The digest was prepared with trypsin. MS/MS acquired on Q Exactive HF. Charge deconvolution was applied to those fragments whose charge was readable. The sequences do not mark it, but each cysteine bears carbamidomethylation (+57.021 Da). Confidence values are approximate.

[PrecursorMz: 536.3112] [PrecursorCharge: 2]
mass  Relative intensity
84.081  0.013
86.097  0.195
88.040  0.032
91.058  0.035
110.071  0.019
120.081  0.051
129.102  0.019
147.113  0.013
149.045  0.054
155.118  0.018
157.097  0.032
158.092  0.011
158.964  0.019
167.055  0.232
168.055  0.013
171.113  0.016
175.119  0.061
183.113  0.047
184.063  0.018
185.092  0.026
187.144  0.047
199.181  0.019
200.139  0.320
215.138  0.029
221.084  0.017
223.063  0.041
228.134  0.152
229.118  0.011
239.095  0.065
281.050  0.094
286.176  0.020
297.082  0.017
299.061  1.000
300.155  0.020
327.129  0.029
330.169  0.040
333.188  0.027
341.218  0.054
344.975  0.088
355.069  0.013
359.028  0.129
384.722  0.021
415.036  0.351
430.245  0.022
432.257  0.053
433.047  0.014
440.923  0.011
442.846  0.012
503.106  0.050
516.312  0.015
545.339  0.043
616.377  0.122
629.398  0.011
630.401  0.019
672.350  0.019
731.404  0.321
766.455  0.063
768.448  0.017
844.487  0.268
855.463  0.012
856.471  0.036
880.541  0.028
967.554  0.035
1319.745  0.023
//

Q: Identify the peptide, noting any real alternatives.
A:
#1 NLIDAIVSAR 0.99

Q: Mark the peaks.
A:
  86.097 immonium L/I
  88.040 immonium D
  158.092 y1-NH3
  175.119 y1
  200.139 a2
  228.134 b2
  300.155 int IDA
  333.188 y3
  341.218 b3
  432.257 y4
  545.339 y5
  616.377 y6
  731.404 y7
  844.487 y8

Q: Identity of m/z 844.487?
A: The ion y8 gives the peak at m/z 844.487; it corresponds to the last 8 residues (IDAIVSAR), charge 1+.

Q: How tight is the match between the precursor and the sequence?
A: Calculation gives m/z 536.3115, hence an error of -0.5 ppm.

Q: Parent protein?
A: NAD-dependent epimerase/dehydratase domain-containing protein (NCAV_0466, A0A2K5APU3), residues 98 to 107.

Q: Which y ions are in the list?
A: y1, y3, y4, y5, y6, y7 and y8.